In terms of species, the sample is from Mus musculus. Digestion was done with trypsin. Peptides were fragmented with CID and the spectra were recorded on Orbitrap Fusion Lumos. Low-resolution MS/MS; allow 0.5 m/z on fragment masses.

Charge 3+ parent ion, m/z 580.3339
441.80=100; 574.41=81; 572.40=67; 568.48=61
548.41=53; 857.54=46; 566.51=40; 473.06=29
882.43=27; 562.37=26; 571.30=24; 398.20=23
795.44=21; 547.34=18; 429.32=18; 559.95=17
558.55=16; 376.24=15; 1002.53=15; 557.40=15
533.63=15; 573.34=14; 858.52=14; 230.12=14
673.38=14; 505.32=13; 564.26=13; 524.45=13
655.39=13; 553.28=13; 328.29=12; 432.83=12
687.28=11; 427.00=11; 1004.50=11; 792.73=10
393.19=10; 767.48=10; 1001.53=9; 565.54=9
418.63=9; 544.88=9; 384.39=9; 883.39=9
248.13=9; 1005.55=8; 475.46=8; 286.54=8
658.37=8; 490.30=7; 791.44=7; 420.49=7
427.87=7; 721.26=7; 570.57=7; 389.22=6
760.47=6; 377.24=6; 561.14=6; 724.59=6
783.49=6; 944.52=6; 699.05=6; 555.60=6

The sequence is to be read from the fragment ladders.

From precursor m/z 580.3339 and charge 3+, the neutral mass comes to 1737.980 Da.

y ions, from the C-terminus, starting at water plus a proton (19.018):
y1 376.24: +357.22 = K(+229.16)
y2 475.46: +99.22 = V
y3 572.40: +96.94 = P
y4 673.38: +100.98 = T
y5 760.47: +87.09 = S
y6 857.54: +97.07 = P
y7 944.52: +86.98 = S
Final y -> MH+: 794.47 = a gap that this step does not resolve

The b ions, taken from the N-terminus, build up from a proton (1.007):
b? 571.30: +570.29 = a gap that this step does not resolve
b? 658.37: +87.07 = S
b? 795.44: +137.07 = H
b? 882.43: +86.99 = S

These singly charged ions give only part of the sequence: <570.29>SHSPSTPVK[+229.1629].

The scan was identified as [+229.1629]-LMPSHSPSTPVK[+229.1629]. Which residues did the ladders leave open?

The gap of 570.29 is [+229.1629]-LMP, calculated 570.340.
Peptide mass: 1737.985 Da (calculated).

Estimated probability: 0.99
Peak identities: 376.24 is y1, 398.20 is b5²⁺, 429.32 is y6²⁺, 432.83 is b6-H2O²⁺, 441.80 is b6²⁺, 473.06 is y7²⁺, 475.46 is y2, 490.30 is b7²⁺, 533.63 is b8²⁺, 553.28 is b3-H2O, 571.30 is b3, 572.40 is y3, 573.34 is y3+i, 574.41 is prec-H2O³⁺, 655.39 is y4-H2O, 658.37 is b4, 673.38 is y4, 699.05 is y11²⁺, 760.47 is y5, 795.44 is b5, 857.54 is y6, 858.52 is y6+i, 882.43 is b6, 883.39 is b6+i, 944.52 is y7